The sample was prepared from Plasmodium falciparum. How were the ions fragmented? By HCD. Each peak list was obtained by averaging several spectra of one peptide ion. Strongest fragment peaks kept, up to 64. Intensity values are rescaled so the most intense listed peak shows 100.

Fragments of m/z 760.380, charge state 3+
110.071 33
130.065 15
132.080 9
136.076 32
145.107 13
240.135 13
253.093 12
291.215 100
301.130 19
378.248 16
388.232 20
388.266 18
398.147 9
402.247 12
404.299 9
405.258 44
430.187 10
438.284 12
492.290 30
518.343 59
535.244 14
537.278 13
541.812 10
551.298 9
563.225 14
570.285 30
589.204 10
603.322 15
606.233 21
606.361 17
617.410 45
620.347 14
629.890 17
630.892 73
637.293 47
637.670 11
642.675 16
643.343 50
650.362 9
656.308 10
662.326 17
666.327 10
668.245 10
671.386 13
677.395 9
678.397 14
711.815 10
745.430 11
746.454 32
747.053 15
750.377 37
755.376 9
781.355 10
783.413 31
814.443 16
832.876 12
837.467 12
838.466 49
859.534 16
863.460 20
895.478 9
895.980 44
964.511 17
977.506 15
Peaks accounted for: y1 +K[+144.1021] = 291.215; y2 +S = 378.248; y3 +N = 492.290; y4 +Q = 620.347; y5 +Y = 783.413; y8++ +PC[+57.0215]V = 570.285; b4 = 637.293; b5 +L = 750.377; b6 +L = 863.460; b7 +N = 977.506; y4-NH3 = 603.322; imm. Y = 136.076; whole tag = 145.107
Peptide matches:
#1 [+144.1021]-DTFELLNYPC[+57.0215]VYQNSK[+144.1021] | confident, 99%
Modifications: an iTRAQ 4-plex tag on the N-terminus, carbamidomethylation on C10 and an iTRAQ 4-plex tag on K16; Molecular formula: C97[13C]6H155N23[15N]2O31S; Calculated mass: 2278.1184 Da; Bonds covered: 10 of 15